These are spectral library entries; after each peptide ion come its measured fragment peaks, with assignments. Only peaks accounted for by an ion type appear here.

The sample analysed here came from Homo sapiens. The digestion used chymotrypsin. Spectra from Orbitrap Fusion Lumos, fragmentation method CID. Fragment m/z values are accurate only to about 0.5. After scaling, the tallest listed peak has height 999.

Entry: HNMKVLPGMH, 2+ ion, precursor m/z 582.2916
mass: 235.14; ab: 63; id: b2-NH3
mass: 252.11; ab: 217; id: b2
mass: 344.17; ab: 46; id: y3
mass: 365.19; ab: 153; id: b3-H2O
mass: 383.23; ab: 113; id: b3
mass: 423.29; ab: 55; id: y4-H2O
mass: 441.28; ab: 999; id: y4
mass: 442.26; ab: 190; id: y4 M+1
mass: 511.37; ab: 103; id: b4
mass: 513.99; ab: 854; id: y9^2+
mass: 536.29; ab: 55; id: y5-H2O
mass: 554.36; ab: 321; id: y5
mass: 555.33; ab: 94; id: y5 M+1
mass: 573.08; ab: 584; id: parent-H2O^2+
mass: 592.38; ab: 196; id: b5-H2O
mass: 610.40; ab: 65; id: b5
mass: 653.43; ab: 150; id: y6
mass: 654.47; ab: 57; id: y6 M+1
mass: 705.49; ab: 50; id: b6-H2O
mass: 706.43; ab: 105; id: b6-NH3
mass: 707.48; ab: 54; id: b6-NH3 M+1
mass: 723.44; ab: 789; id: b6
mass: 724.45; ab: 273; id: b6 M+1
mass: 781.51; ab: 180; id: y7
mass: 782.47; ab: 88; id: y7 M+1
mass: 820.47; ab: 44; id: b7
mass: 877.55; ab: 55; id: b8
mass: 912.52; ab: 403; id: y8
mass: 913.49; ab: 208; id: y8 M+1
mass: 991.53; ab: 73; id: b9-NH3
mass: 1008.56; ab: 714; id: b9
mass: 1009.52; ab: 358; id: b9 M+1
mass: 1026.60; ab: 231; id: y9
mass: 1027.59; ab: 115; id: y9 M+1
Certainty: 99%

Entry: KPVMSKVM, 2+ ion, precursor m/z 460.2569
mass: 198.22; ab: 37; id: a2
mass: 249.19; ab: 37; id: y2
mass: 386.07; ab: 125; id: b7^2+
mass: 396.35; ab: 153; id: y7^2+
mass: 451.54; ab: 999; id: parent-H2O^2+
mass: 595.29; ab: 42; id: y5
mass: 671.41; ab: 79; id: b6
mass: 694.37; ab: 36; id: y6
mass: 770.46; ab: 50; id: b7
mass: 791.47; ab: 117; id: y7
mass: 792.44; ab: 63; id: y7 M+1
Certainty: 99%